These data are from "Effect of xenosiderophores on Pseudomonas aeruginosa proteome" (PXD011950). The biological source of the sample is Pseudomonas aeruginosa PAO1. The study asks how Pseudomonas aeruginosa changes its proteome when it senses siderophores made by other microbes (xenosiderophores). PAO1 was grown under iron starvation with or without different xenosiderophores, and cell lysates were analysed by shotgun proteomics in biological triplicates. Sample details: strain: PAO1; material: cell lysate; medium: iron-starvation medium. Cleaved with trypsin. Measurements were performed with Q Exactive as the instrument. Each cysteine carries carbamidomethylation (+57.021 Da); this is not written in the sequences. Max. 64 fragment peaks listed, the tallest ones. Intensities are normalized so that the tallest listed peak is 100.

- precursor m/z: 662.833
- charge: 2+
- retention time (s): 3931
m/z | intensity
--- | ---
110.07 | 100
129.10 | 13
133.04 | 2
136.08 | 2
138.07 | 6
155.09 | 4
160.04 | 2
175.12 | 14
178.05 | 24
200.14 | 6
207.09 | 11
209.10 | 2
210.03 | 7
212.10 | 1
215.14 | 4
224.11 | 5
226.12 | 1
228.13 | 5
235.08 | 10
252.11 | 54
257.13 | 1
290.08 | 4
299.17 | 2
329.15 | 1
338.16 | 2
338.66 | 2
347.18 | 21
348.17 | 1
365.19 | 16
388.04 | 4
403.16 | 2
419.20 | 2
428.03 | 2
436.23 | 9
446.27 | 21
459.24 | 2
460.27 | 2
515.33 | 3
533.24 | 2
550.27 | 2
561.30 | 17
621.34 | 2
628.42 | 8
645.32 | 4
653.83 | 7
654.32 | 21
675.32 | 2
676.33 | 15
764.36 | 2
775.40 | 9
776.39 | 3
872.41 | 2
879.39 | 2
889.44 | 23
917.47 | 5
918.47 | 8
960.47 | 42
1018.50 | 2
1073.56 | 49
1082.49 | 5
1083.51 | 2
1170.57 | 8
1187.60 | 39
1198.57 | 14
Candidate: HNLANVDDASLR - very strong
Modifications: none
Backbone bonds with an ion: 9 of 11
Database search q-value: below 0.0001
Protein: PvdJ (pvdJ, Q9I181)
Location: 1158-1169
Taxon: Pseudomonas aeruginosa
Residues whose order the peaks leave open: A9-L11
What each peak is:
mz,ion
110.07,imm H
175.12,y1
200.14,NL-CO internal
224.11,a2
228.13,NL internal
235.08,b2-NH3
252.11,b2
299.17,NLA internal
338.66,y6²⁺
347.18,b3-H2O
348.17,b3-NH3
365.19,b3
419.20,b4-NH3
436.23,b4
446.27,y4
533.24,b5-NH3
550.27,b5
561.30,y5
653.83,p-H2O²⁺
654.32,p-NH3²⁺
676.33,y6
764.36,b7
775.40,y7
872.41,y8-NH3
879.39,b8
889.44,y8
960.47,y9
1073.56,y10
1170.57,y11-NH3
1187.60,y11